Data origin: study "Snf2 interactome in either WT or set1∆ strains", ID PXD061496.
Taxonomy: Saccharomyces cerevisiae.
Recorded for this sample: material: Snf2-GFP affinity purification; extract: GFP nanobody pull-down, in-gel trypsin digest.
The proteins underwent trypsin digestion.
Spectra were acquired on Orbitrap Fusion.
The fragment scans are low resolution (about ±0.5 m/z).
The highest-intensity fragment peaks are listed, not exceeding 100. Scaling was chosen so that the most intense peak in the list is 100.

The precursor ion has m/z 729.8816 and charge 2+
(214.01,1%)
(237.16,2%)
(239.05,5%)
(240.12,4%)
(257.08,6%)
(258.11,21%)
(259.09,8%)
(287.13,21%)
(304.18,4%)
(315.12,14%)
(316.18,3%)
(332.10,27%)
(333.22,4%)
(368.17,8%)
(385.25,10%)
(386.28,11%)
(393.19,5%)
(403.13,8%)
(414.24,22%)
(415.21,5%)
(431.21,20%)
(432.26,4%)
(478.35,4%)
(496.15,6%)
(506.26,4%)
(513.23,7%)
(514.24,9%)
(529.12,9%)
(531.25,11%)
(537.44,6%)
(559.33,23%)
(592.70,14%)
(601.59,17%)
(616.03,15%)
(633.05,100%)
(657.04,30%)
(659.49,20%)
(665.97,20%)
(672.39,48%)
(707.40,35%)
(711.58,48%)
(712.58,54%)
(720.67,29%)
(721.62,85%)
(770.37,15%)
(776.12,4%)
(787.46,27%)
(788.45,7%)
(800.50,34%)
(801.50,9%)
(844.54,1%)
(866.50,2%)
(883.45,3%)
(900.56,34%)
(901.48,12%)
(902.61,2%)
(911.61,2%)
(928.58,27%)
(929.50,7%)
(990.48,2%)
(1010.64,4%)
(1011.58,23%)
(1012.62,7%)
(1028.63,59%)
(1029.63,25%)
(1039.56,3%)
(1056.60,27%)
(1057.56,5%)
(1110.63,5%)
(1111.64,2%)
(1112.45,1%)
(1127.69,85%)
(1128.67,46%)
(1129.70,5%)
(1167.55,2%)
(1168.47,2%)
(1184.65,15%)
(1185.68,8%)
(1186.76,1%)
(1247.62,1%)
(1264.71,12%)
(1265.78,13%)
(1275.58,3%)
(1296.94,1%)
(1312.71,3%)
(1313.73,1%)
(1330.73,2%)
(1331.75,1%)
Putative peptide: [+57.0215]-HHVQIQQQQQK [45%]; H[+57.0215]HVQIQQQQQK [45%]
Protein match: SWI/SNF chromatin-remodeling complex subunit SNF5 (SNF5, P18480); Measured neutral mass: 1457.749 Da
Peak labels under the best match: y4 (531.25), y5 (659.49), y6 (787.46), y7 (900.56), y8 (1028.63), y9 (1127.69), y10 (1264.71), y10 2+ (633.05), b2 (332.10), b3 (431.21), b4 (559.33), b5 (672.39), b6 (800.50), b7 (928.58), b8 (1056.60), b9 (1184.65), b10 (1312.71), b10 2+ (657.04), y3-H2O (385.25), y3-NH3 (386.28), y4-NH3 (514.24), y6-NH3 (770.37), y7-NH3 (883.45), y8-H2O (1010.64), y8-NH3 (1011.58), y9-NH3 (1110.63), b3-NH3 (414.24), b7-NH3 (911.61), b8-NH3 (1039.56), a2 (304.18), b3-NH3 isotope (415.21), b3 isotope (432.26), y6 isotope (788.45), b6 isotope (801.50), y7 isotope (901.48), b7 isotope (929.50), y8-NH3 isotope (1012.62), y8 isotope (1029.63), b8 isotope (1057.56), y9-NH3 isotope (1111.64), y9 isotope (1128.67), b9 isotope (1185.68), b10 isotope (1313.73)